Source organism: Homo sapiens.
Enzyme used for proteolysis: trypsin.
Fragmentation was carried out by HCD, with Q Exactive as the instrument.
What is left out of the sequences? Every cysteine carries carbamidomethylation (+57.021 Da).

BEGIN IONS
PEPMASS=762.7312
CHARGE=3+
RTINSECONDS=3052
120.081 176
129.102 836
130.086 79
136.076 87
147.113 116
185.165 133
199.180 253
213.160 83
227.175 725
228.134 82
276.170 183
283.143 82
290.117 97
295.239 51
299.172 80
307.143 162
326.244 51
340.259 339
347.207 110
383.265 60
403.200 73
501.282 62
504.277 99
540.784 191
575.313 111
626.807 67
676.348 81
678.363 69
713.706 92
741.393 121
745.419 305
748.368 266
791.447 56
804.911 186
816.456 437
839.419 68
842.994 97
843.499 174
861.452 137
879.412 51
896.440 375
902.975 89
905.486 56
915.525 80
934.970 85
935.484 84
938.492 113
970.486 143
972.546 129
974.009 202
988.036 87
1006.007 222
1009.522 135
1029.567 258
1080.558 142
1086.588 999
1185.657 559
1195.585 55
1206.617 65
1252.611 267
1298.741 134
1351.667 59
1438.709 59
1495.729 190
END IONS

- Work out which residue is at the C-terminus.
  Lysine (K).

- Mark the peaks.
  147.113: y1 +K; 307.143: y2 +C; 839.419: y6; 896.440: y7 +G; 1009.522: y8 +L; 1080.558: y9 +A; 540.784: y9++; 1195.585: y10 +D; 1252.611: y11 +G; 626.807: y11++; 1351.667: y12 +V; 1438.709: y13 +S; 1495.729: y14 +G; 748.368: y14++; 804.911: y15++ +L; 861.452: y16++ +L; 934.970: y17++ +M(ox); 970.486: y18++ +A; 1006.007: y19++ +A; 713.706: y20+++ +K; 276.170: b2 +FK; 347.207: b3 +A; 283.143: b5++ +AM(ox); 678.363: b6 +L; 791.447: b7 +L; 1206.617: b12; 129.102: y1-H2O; 130.086: y1-NH3; 290.117: y2-NH3; 879.412: y7-NH3; 902.975: y17-CH4SO++; 938.492: y18-CH4SO++; 974.009: y19-CH4SO++; 501.282: b5-CH4SO; 741.393: parent-CH4SO+++; 403.200: internal-AAM(ox)L; 120.081: imm. F; 136.076: imm. Y

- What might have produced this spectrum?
    FKAAM(ox)LLGSVGDALGYRNVCK (near certain)